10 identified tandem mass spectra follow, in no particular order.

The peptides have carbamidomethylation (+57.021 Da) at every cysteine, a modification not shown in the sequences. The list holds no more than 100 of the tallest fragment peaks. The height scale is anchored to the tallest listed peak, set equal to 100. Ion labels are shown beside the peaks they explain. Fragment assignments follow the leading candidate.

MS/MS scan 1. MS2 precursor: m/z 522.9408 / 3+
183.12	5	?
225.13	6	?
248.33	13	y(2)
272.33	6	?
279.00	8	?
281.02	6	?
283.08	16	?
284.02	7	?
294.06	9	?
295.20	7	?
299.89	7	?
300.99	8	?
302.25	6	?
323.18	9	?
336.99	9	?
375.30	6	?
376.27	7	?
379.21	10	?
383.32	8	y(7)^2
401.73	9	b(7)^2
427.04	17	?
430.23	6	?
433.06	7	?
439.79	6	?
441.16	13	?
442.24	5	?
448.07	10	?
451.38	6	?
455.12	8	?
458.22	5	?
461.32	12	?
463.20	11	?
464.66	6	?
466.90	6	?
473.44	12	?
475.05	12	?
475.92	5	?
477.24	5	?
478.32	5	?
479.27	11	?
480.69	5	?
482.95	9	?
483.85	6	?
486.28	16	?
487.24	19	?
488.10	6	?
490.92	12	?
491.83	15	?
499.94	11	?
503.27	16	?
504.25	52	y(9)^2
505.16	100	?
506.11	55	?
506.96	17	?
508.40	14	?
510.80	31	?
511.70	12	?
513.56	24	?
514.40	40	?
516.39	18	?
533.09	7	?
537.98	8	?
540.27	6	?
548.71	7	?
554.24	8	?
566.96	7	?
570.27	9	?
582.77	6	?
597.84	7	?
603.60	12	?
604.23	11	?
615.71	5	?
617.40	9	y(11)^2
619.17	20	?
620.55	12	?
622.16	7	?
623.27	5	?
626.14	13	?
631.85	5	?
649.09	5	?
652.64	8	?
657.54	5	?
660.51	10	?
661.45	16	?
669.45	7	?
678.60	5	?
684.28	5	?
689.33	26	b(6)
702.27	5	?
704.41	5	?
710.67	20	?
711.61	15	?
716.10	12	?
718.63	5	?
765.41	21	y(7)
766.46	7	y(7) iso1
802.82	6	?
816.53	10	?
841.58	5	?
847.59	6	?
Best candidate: VFSPEEISAM[+15.9949]VLTK (0.90)
Chemical formula: C70H115N15O23S
Calculated mass: 1565.8011 Da
Backbone bonds with an ion: 5 of 13

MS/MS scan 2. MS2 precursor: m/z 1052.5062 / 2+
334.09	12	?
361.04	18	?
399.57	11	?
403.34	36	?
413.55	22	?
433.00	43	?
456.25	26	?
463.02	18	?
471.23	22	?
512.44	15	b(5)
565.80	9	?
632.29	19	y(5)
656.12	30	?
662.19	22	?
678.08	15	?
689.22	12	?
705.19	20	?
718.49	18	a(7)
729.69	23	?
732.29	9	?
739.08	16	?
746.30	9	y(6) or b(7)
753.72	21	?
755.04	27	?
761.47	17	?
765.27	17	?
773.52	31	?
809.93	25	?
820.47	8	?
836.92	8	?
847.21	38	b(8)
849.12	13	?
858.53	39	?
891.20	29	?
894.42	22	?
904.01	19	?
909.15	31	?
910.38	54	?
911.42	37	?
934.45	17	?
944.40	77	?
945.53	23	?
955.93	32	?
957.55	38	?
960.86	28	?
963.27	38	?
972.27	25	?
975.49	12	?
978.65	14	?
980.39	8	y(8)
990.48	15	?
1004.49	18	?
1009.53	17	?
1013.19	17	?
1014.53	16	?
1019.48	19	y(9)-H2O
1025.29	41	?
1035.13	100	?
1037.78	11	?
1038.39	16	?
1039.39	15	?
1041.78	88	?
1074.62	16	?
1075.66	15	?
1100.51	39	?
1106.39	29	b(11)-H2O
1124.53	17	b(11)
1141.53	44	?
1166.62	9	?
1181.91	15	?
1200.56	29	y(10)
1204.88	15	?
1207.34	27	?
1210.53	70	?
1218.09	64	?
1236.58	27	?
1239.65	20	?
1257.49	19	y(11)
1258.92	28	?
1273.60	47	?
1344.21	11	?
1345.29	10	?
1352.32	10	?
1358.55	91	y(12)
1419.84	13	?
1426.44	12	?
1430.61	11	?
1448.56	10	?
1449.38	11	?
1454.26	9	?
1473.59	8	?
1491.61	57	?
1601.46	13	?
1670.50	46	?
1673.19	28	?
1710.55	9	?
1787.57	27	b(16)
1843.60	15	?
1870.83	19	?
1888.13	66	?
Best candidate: ADLIVYATGYGSM[+15.9949]NEWVAK (0.90)
Chemical formula: C95H142N22O30S
Calculated mass: 2102.9983 Da
Backbone bonds with an ion: 7 of 18

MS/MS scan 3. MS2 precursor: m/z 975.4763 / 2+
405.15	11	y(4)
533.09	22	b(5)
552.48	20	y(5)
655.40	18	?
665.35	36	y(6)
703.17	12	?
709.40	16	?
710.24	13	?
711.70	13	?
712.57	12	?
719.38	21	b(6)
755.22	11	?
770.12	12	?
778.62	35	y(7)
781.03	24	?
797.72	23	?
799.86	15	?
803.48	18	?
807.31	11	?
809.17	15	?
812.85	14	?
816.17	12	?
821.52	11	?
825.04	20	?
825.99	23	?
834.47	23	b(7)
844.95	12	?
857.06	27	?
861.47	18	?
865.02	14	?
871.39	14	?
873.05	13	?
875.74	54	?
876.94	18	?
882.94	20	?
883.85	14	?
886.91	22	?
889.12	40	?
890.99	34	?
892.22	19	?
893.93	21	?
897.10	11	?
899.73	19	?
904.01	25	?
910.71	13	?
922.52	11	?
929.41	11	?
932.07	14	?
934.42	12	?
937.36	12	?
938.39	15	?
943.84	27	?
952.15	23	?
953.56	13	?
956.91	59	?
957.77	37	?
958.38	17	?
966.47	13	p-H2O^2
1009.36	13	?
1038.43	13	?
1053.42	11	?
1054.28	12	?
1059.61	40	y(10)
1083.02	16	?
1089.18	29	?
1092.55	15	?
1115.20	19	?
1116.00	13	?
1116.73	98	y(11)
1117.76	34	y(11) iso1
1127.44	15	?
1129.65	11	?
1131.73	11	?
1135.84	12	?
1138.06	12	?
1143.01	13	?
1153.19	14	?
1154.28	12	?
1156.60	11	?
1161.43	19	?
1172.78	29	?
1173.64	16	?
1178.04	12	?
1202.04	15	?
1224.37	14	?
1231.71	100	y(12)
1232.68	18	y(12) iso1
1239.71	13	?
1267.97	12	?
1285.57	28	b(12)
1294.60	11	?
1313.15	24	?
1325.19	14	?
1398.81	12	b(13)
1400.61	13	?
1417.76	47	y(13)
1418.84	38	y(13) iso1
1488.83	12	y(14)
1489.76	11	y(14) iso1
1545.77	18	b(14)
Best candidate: GQM[+15.9949]EAWDGPALLLFSNGK (0.99)
Chemical formula: C87H132N22O27S
Calculated mass: 1948.9353 Da
Backbone bonds with an ion: 9 of 17

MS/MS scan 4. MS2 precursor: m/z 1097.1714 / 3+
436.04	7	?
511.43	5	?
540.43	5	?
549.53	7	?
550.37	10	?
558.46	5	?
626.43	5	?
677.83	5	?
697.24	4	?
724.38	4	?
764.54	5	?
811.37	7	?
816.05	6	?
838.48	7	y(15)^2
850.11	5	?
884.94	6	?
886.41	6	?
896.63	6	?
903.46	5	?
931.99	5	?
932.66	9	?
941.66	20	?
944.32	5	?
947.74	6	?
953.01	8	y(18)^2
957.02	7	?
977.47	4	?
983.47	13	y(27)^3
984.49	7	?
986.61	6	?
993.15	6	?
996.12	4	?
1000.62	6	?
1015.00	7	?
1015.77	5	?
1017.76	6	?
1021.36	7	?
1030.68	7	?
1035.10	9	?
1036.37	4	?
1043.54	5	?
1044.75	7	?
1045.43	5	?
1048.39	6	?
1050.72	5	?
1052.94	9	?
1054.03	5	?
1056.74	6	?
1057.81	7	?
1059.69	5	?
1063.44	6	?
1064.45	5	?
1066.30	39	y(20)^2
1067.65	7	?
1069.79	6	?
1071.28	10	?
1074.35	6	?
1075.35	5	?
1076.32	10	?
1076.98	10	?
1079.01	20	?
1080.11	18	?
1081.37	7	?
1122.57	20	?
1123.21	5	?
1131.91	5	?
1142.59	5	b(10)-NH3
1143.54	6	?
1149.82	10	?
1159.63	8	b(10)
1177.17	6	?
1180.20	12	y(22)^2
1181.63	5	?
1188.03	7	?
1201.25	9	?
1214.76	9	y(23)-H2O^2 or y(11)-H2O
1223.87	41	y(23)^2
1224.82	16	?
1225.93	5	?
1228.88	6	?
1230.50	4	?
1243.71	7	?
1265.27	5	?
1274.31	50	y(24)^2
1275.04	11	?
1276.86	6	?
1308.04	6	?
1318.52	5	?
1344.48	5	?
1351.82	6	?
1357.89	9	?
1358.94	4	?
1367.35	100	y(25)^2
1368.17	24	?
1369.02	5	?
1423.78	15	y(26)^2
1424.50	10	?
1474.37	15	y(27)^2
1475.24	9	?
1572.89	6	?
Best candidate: DNLTLWTSDLPEDGGEEQGKGESLKAEENQ (0.90)
Chemical formula: C137H213N37O57
Calculated mass: 3288.4906 Da
Backbone bonds with an ion: 9 of 29

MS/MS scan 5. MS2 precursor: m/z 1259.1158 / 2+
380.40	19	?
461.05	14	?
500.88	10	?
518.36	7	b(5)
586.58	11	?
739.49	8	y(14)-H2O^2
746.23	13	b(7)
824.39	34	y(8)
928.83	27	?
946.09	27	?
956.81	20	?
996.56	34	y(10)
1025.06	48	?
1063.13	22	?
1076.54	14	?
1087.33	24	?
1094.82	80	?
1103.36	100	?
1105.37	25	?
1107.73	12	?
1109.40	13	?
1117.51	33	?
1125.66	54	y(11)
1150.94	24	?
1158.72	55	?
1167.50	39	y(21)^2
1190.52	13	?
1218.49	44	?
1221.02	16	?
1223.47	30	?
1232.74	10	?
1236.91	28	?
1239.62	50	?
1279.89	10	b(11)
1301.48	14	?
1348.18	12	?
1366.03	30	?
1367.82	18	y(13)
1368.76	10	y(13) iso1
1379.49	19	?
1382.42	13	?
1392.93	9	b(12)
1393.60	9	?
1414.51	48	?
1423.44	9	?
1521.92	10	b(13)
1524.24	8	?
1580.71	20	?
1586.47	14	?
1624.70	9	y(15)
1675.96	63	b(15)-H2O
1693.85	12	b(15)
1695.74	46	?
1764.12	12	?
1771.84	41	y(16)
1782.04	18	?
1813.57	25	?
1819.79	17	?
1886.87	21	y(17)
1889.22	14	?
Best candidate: LAYVALDFEQELETASSSSSLEK (0.90)
Chemical formula: C110H173N25O42
Calculated mass: 2516.2170 Da
Backbone bonds with an ion: 10 of 22

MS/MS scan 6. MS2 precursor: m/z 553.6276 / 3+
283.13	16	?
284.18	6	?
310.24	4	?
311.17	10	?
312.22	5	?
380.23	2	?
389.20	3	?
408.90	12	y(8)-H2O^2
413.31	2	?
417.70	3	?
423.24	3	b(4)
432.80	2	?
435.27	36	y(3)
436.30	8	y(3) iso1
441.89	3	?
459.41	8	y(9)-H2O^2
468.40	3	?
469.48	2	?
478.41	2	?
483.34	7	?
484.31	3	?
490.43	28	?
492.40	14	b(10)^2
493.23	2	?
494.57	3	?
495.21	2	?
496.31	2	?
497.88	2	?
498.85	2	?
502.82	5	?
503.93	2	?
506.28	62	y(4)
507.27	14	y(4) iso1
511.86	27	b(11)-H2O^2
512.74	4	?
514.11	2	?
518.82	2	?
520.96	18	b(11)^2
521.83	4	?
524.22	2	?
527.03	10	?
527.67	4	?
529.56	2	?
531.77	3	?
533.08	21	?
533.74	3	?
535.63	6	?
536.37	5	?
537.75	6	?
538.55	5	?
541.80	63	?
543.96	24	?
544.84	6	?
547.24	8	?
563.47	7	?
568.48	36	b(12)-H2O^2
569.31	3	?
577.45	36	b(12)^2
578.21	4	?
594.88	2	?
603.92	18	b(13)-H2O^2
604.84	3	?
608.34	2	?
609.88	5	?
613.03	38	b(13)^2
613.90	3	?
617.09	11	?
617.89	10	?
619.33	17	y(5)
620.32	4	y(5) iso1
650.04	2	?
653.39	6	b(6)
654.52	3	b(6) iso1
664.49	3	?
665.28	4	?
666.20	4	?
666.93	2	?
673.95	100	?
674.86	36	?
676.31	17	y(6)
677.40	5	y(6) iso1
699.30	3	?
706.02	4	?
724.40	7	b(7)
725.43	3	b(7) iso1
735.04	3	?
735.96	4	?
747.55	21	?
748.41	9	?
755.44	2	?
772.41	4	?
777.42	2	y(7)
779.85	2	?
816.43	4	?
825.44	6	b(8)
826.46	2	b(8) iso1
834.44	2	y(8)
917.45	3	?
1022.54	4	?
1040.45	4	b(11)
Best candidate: ATHIMVATGTGIAPYR (0.99)
Chemical formula: C73H119N21O21S
Calculated mass: 1657.8610 Da
Backbone bonds with an ion: 9 of 15

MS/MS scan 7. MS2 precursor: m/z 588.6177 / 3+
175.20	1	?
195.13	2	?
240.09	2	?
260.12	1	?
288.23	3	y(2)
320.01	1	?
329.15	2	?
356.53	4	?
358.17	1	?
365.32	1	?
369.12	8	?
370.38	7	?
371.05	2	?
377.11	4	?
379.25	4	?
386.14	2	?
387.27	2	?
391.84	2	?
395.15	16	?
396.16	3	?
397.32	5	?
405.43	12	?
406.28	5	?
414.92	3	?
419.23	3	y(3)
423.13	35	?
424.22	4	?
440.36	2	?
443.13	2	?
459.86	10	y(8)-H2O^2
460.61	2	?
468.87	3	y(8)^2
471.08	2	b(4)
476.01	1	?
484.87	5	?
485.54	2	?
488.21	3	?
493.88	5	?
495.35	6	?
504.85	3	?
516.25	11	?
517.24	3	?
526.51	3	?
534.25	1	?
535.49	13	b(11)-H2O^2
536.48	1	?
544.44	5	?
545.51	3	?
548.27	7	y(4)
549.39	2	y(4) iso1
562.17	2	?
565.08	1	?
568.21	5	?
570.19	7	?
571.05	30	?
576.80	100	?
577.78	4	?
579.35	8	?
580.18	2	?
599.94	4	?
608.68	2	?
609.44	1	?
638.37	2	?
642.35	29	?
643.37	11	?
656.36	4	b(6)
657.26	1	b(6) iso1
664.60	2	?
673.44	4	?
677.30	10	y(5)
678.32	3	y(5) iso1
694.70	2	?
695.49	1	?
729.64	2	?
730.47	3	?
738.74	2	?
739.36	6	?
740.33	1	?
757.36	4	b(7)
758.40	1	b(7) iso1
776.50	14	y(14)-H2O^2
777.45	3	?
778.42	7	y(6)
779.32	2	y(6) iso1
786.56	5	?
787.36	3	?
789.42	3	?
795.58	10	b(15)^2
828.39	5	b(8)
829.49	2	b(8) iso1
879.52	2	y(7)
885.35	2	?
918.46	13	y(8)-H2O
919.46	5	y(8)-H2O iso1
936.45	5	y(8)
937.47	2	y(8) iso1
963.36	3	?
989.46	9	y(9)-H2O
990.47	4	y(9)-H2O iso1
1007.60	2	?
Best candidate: GHYLNATAGTTEEMLR (0.99)
Chemical formula: C74H118N22O26S
Calculated mass: 1762.8308 Da
Backbone bonds with an ion: 11 of 15

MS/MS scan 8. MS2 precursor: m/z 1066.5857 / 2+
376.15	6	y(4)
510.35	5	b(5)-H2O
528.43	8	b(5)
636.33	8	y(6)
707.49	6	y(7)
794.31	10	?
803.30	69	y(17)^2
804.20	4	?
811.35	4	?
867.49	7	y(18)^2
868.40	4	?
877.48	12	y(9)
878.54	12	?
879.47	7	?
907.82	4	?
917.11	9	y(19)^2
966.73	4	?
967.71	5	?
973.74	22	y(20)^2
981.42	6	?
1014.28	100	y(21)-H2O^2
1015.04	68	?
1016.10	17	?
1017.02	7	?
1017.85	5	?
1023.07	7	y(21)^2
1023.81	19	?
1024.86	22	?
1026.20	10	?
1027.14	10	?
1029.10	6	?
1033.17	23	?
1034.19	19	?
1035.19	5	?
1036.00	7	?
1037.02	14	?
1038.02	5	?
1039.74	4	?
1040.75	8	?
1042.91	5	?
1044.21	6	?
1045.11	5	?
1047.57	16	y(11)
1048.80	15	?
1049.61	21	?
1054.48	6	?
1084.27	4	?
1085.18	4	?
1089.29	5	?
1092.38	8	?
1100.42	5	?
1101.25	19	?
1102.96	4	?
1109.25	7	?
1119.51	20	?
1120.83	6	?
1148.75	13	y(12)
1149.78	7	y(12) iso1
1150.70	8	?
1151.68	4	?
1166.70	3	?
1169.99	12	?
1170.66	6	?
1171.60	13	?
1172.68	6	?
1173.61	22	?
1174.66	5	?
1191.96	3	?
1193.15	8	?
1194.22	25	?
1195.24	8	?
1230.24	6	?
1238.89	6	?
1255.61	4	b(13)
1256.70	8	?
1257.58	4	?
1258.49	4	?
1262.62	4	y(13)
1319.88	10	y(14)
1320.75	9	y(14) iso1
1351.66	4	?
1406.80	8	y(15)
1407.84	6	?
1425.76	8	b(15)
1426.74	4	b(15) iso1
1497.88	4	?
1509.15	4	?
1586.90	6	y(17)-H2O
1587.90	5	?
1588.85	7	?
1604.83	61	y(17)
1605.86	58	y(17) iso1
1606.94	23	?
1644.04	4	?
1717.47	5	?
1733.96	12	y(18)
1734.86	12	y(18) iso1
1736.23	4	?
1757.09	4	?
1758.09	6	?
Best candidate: SVLVEPTSGNTGIGLAFIAASK (0.99)
Chemical formula: C95H158N24O31
Calculated mass: 2131.1525 Da
Backbone bonds with an ion: 14 of 21

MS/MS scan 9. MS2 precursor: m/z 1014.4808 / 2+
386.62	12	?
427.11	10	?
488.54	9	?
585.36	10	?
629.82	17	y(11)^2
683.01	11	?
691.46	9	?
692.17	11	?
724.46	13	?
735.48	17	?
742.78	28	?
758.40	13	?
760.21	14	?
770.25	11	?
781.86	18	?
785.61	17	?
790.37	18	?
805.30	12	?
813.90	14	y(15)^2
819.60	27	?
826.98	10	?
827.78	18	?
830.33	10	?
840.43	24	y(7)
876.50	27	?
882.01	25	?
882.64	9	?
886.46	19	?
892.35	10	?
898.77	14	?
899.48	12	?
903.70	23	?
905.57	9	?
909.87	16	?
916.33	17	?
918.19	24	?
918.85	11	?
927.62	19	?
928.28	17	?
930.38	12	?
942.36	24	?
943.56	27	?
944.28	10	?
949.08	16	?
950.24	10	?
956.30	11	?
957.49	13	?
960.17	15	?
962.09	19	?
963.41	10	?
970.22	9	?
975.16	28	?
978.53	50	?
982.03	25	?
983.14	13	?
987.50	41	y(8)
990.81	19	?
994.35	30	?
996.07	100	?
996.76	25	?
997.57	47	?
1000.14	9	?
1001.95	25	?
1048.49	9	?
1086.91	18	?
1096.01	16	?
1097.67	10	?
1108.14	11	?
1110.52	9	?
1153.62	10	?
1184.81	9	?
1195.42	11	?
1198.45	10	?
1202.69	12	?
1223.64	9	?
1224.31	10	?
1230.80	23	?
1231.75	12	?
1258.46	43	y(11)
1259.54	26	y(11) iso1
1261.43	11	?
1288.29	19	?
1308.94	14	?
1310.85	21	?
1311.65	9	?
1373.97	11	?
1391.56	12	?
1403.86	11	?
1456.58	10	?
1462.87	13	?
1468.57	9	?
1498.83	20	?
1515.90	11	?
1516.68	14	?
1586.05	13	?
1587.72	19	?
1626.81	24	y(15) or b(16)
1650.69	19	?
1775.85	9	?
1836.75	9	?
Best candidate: SNSLTGPLPSSFGM[+15.9949]M[+15.9949]SNLR (0.90)
Chemical formula: C84H138N24O30S2
Calculated mass: 2026.9452 Da
Backbone bonds with an ion: 4 of 18

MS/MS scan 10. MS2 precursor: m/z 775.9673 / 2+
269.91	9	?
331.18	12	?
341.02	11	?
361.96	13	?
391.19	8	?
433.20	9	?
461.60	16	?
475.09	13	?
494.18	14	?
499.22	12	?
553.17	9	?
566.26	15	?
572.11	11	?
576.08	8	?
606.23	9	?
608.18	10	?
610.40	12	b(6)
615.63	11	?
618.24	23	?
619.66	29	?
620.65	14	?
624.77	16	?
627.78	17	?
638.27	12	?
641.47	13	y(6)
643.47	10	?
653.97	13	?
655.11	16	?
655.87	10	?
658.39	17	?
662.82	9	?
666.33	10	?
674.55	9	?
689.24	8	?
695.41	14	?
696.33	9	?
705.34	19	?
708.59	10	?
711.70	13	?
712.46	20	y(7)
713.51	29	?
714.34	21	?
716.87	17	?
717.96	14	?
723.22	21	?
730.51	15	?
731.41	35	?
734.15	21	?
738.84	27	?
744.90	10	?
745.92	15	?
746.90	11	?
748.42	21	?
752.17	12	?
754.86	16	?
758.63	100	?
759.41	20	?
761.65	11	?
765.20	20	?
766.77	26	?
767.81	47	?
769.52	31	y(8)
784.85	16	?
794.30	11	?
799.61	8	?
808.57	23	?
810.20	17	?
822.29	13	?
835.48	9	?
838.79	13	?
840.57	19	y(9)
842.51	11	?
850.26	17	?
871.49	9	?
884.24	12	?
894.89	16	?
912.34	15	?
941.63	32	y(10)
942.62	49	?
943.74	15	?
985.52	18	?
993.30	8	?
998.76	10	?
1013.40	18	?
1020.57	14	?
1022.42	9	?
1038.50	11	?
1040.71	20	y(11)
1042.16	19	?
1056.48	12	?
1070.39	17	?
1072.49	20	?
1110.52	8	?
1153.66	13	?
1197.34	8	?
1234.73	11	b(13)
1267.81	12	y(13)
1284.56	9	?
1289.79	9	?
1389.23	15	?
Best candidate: LGLLNVTAGANPIAVK (0.99)
Chemical formula: C70H123N19O20
Calculated mass: 1549.9192 Da
Backbone bonds with an ion: 8 of 15

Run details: The origin of the sample is Ceratopteris richardii. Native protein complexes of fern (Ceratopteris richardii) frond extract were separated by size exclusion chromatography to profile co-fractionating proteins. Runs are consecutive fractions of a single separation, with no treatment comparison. Proteolytic enzyme: trypsin. Note that the instrument was Orbitrap Fusion. Fragment m/z values are accurate only to about 0.5.